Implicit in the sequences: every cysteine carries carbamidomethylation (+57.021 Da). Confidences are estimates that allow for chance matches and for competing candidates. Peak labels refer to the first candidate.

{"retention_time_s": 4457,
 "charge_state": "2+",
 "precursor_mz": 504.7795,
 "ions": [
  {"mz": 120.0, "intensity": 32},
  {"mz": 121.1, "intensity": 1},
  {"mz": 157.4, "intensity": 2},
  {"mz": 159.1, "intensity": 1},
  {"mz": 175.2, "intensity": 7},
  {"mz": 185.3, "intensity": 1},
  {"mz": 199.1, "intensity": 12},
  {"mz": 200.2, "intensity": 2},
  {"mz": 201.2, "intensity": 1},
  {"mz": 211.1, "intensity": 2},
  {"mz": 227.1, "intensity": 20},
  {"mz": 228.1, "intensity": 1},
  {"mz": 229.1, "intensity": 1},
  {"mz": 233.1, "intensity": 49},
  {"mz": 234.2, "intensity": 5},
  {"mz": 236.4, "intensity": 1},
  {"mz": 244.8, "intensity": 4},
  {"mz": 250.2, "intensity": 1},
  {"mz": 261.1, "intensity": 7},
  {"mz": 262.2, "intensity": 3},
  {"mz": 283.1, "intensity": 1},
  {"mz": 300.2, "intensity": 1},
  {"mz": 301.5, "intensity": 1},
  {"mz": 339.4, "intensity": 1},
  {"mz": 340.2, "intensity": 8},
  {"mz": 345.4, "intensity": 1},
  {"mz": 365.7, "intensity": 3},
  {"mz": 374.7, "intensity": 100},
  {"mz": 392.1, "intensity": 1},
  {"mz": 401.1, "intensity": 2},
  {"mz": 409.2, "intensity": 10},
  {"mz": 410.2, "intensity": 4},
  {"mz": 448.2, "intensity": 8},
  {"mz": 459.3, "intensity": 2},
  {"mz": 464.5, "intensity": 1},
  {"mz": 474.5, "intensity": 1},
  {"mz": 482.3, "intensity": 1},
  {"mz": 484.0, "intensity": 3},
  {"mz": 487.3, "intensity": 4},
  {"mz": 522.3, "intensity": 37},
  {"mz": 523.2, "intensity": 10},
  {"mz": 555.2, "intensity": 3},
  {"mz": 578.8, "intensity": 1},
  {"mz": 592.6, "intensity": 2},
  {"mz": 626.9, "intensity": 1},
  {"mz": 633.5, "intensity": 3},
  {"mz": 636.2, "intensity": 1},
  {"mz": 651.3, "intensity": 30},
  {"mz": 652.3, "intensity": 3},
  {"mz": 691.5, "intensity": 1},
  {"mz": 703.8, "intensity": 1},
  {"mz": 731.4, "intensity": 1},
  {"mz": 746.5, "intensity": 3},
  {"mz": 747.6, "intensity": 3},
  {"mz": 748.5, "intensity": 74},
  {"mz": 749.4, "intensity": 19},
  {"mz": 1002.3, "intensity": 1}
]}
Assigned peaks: 175.2 = y1+ +R | 262.2 = y2+ +S | 409.2 = y3+ +F | 522.3 = y4+ +L | 651.3 = y5+ +E | 748.5 = y6+ +P | 374.7 = y6++ | 448.2 = y7++ +F | 261.1 = b2+ +LF | 487.3 = b4+ +PE | 633.5 = y5-H2O+ | 365.7 = y6-H2O++ | 340.2 = b3-H2O+ | 233.1 = a2+ | 459.3 = a4+ | 120.0 = Imm-F | 410.2 = y3+ iso1 | 523.2 = y4+ iso1 | 652.3 = y5+ iso1 | 749.4 = y6+ iso1
Rank 1: LFPELFSR 99%
Chemical formula: C49H73N11O12 | Calculated monoisotopic mass: 1007.5440 Da | Precursor mass error: +0.4 ppm | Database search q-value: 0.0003 | From protein: Circularly permuted type 2 ATP-grasp protein (BK022_10335, A0A1S1P613)

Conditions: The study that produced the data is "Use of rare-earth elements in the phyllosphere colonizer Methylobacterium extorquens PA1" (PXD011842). The sample derives from Methylorubrum extorquens PA1. The sample: strain: PA1; material: bacterial cells. Proteins were proteolysed with trypsin. MS/MS on Orbitrap Fusion, fragmentation by HCD. Fragments were measured at unit resolution, so match them within 0.5 m/z.